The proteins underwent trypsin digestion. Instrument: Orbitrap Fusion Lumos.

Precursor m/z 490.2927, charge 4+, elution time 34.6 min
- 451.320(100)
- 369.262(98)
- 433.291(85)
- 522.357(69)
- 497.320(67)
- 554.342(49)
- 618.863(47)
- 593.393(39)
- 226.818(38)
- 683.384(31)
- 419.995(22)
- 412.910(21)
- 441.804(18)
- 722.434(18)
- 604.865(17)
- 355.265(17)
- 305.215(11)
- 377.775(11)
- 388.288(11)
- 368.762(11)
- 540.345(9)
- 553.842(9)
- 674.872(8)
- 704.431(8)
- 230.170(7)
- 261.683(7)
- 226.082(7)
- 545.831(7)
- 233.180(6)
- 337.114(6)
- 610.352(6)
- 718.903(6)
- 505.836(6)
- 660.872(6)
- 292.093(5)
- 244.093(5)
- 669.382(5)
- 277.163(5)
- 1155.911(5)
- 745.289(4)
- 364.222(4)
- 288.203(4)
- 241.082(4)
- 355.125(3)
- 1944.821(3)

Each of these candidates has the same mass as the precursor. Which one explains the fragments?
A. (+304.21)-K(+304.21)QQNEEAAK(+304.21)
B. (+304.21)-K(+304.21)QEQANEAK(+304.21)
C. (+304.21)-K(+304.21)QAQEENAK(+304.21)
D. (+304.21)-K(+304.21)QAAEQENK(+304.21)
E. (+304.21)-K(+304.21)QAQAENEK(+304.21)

A fits best. b and y ions matched: 12 for A, 6 for B, 6 for C, 3 for D and 3 for E.

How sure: high, 99%
Peak annotations:
mz,ion
451.320,y1
369.262,b1++
433.291,b2++
522.357,y2
497.320,b3++
554.342,b4++
618.863,b5++
593.393,y3
683.384,b6++
722.434,y4
305.215,intact tag
674.872,b6-NH3++
704.431,y4-H2O
261.683,y2++
226.082,internal-NE-H2O
545.831,b4-NH3++
610.352,b5-NH3++
718.903,b7++
244.093,internal-NE